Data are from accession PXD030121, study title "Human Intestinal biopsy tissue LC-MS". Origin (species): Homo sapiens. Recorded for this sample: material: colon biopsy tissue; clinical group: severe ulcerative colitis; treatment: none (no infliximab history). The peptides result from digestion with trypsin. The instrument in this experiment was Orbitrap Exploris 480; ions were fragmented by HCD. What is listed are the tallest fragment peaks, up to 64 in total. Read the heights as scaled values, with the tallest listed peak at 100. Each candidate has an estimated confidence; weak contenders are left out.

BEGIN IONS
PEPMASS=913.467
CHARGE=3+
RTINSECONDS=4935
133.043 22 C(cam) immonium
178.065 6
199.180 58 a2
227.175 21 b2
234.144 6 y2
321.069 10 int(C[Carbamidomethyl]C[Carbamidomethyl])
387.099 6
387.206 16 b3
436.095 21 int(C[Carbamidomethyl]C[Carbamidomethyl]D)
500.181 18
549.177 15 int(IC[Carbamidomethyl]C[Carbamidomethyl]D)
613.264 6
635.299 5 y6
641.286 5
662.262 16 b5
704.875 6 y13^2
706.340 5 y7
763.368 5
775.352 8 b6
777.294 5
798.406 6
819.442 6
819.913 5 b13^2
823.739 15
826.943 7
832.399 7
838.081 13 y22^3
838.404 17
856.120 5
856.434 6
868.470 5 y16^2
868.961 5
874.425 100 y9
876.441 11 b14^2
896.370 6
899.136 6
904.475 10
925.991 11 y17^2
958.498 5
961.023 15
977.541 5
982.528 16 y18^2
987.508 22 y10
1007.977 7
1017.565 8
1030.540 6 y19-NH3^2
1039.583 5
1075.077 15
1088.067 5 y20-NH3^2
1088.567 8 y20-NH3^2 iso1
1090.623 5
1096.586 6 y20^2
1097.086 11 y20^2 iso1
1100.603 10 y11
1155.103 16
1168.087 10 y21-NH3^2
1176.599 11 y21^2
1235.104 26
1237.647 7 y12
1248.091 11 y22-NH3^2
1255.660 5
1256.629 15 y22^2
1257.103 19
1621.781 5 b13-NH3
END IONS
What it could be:
* LIC[Carbamidomethyl]C[Carbamidomethyl]DILDVLDK[Carbamyl]HLIPAANTGESK (confidence 80%)